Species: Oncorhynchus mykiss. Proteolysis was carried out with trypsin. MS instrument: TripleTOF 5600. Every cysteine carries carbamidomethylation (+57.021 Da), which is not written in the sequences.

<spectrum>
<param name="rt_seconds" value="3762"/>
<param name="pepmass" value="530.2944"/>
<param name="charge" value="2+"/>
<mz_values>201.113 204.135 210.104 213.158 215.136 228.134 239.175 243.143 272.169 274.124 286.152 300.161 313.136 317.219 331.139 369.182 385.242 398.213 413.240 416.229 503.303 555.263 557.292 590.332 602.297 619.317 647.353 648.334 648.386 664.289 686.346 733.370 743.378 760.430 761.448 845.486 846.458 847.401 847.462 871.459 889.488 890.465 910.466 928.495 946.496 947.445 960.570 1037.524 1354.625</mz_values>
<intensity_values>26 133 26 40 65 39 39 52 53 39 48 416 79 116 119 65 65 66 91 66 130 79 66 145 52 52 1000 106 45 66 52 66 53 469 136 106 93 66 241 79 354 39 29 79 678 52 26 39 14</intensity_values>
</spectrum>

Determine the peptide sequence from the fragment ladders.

A precursor at m/z 530.2944 with charge 2+ means a neutral mass of 1058.574 Da.

The y-ion series, read from the C-terminus, with a start of 19.018 (water plus a proton):
y2 204.135: +185.117 = a gap (could be G + K, in either order)
y3 317.219: +113.084 = L/I
y4 503.303: +186.084 = W
y5 590.332: +87.029 = S
y6 647.353: +57.021 = G
y7 760.430: +113.077 = L/I
y8 889.488: +129.058 = E
y9 946.496: +57.008 = G
Subtract the last y ion from the whole peptide (MH+): 113.09 = L/I

b series, read from the N-terminus, starting from a proton (1.007):
b? 300.161: +299.154 = a gap (could be L/I + W, in either order)
b? 413.240: +113.079 = L/I
b? 557.292: +144.052 = a gap (could be G + S, in either order)
b? 743.378: +186.086 = W
Last b ion to whole peptide (MH+, less water): 298.19 = residues not identified by this step

These steps get as far as LGELGSWL(185.117 Da), leaving the gaps open. Any L could be I.

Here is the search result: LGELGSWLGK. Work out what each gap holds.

185.117: GK, 185.116 by calculation
Whole peptide: calculated 1058.576 Da, measured 1058.574.

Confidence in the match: confident, 99%
Explained peaks:
204.135 → y(2)
300.161 → b(3)
317.219 → y(3)
331.139 → internal GSW
413.240 → b(4)
503.303 → y(4)
557.292 → b(6)
590.332 → y(5)
647.353 → y(6)
743.378 → b(7)
760.430 → y(7)
871.459 → y(8)-18
889.488 → y(8)
928.495 → y(9)-18
946.496 → y(9)